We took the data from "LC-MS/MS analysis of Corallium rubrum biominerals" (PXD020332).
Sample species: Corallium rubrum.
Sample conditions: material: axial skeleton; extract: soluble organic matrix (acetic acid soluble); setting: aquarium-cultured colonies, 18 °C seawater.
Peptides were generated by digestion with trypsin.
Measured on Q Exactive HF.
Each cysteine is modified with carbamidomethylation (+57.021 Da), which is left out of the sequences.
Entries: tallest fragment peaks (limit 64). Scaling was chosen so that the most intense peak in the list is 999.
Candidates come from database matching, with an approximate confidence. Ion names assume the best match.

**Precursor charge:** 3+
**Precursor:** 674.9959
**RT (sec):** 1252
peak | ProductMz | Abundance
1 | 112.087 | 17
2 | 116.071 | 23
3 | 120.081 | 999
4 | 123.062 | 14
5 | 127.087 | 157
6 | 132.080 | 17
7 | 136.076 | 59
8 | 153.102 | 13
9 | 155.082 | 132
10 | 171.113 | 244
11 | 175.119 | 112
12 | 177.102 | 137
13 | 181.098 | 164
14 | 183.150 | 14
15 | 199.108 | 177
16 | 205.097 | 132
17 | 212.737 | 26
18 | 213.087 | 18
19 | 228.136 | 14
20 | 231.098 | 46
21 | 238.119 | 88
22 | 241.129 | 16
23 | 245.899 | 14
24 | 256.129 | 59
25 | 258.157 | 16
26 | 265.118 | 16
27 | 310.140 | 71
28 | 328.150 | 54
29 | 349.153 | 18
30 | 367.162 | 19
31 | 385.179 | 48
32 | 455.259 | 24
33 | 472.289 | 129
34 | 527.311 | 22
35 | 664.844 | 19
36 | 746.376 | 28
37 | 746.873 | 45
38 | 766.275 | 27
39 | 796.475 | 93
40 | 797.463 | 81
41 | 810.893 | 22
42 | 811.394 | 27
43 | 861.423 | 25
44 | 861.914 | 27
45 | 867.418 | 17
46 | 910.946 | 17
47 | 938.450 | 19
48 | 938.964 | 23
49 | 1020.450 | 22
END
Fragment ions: y1 at 175.12; y4 at 472.29; y7 at 796.48; y9++ at 527.31; y11++ at 664.84; y12++ at 746.38; y13++ at 810.89; y14++ at 861.42; y16++ at 938.45; b2 at 205.10; y4-NH3 at 455.26; y4-NH3++ at 228.14; b4-H2O at 385.18; a2 at 177.10; int. GP-CO at 127.09; int. GP at 155.08; int. PT-CO at 171.11; int. PT-H2O at 181.10; int. PT at 199.11; int. TE-H2O at 213.09; int. TE at 231.10; int. GPT-H2O at 238.12; int. GPT at 256.13; int. TR at 258.16; int. PTE-H2O at 310.14; int. PTE at 328.15; int. PTEYCN(+0.98) at 766.28; immonium R-NH3 at 112.09; immonium F at 120.08; immonium Y at 136.08; y12++ isotope at 746.87; y13++ isotope at 811.39
Proposed sequence: FGPTEYCN(+0.98)TRPVQPISR (confidence 0.90); alternatively FGPTEYCNTRPVQ(+0.98)PISR (confidence 0.05)
Too few site-determining ions to place the modification firmly.
Modifications: deamidation on N8 | Elemental formula: C88H135N25O28S | Error: +1.5 ppm | Cleavages seen: 10 of 16 | Observed mass: 2021.966 Da | Residues whose order the peaks leave open: C7-N8, T9-R10, P11-Q13, P14-S16